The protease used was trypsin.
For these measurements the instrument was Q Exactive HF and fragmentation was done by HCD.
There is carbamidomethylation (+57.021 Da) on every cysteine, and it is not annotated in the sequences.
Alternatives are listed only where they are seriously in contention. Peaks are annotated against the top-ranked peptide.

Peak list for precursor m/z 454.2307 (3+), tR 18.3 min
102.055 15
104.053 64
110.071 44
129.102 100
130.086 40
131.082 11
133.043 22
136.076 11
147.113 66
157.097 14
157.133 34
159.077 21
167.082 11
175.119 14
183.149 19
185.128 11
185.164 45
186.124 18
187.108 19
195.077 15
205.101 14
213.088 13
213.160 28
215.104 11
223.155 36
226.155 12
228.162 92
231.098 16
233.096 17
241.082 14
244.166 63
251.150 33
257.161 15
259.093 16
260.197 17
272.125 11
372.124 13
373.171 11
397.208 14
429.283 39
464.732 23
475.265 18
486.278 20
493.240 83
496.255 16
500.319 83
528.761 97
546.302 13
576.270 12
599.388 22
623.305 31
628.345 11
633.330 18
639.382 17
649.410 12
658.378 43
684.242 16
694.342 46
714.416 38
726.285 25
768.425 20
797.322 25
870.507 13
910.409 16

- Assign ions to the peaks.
  y1 at 147.113; y2 at 244.166; y4 at 429.283; y5 at 500.319; y6 at 599.388; y7 at 714.416; y9 at 870.507; y10++ at 486.278; b2 at 259.093; y1-H2O at 129.102; y1-NH3 at 130.086; y2-H2O at 226.155; b2-H2O at 241.082; b3-H2O at 372.124; a1 at 102.055; a2 at 231.098; internal AGK at 257.161; internal GVD at 272.125; internal TGVD at 373.171; imm. M at 104.053

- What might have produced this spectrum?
  EEMTGVDVAGKPK, probability 99%